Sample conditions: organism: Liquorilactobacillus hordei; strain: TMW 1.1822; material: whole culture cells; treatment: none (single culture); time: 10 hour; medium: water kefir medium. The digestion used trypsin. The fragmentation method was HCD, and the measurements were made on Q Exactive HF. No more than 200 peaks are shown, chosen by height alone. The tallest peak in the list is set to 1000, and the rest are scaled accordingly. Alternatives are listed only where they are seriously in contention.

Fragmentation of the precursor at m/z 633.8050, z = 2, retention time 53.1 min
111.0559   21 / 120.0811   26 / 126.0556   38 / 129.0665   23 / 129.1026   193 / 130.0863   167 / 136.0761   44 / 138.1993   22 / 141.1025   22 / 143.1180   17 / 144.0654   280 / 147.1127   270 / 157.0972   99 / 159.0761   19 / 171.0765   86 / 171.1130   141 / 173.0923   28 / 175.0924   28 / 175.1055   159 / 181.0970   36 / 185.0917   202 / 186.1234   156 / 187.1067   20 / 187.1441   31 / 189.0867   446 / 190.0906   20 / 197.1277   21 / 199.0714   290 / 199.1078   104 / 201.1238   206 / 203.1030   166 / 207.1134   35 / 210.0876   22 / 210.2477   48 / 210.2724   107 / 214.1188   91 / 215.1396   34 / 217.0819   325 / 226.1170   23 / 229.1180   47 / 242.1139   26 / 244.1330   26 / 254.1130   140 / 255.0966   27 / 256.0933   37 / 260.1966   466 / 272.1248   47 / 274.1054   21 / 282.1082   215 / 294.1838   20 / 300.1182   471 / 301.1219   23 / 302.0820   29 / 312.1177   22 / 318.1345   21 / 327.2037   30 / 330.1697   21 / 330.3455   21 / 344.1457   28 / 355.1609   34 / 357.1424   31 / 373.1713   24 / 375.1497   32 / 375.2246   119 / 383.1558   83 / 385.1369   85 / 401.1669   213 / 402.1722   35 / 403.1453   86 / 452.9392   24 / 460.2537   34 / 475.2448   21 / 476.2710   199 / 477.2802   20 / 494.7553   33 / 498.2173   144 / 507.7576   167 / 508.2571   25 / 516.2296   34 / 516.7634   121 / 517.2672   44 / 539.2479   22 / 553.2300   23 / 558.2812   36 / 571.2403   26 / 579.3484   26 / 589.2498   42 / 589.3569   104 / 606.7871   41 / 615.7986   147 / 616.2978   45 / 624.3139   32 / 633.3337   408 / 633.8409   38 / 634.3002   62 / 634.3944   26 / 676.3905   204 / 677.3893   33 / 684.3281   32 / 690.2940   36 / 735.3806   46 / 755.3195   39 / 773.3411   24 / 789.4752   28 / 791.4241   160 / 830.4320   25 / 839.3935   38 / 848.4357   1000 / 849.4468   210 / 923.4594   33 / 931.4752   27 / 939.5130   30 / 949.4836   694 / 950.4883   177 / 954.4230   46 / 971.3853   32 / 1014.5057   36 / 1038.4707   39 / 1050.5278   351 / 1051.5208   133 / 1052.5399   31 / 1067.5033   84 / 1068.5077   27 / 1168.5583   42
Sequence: DTTTGDSLTDIK
Reliability: 0.99
PTMs: none
Molecular formula: C51H87N13O24
Theoretical neutral mass: 1265.5987 Da
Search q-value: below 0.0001
Source protein: Elongation factor G (fusA, A0A3Q8C8L0)
Taxon: Liquorilactobacillus hordei
Observed mass: 1265.595 Da
Peak assignments: 129.10: y1-H2O, 130.09: y1-NH3, 147.11: y1, 159.08: internal TG, 185.09: internal TT-H2O, 187.14: internal LT-CO, 189.09: a2, 190.09: a2 isotope, 197.13: internal LT-H2O, 199.07: b2-H2O, 201.12: internal SL, 203.10: internal TT, 215.14: internal LT, 217.08: b2, 229.12: internal DI, 256.09: internal TGD-H2O, 260.20: y2, 274.11: internal TGD, 300.12: b3-H2O, 301.12: b3-H2O isotope, 373.17: internal GDSL, 375.15: internal TTGD, 375.22: y3, 401.17: b4-H2O, 402.17: b4-H2O isotope, 475.24: y9++, 476.27: y4, 516.76: y10-H2O++, 517.27: y10-H2O++ isotope, 589.36: y5, 676.39: y6, 677.39: y6 isotope, 830.43: y8-H2O, 848.44: y8, 849.45: y8 isotope, 931.48: y9-H2O, 949.48: y9, 950.49: y9 isotope, 1050.53: y10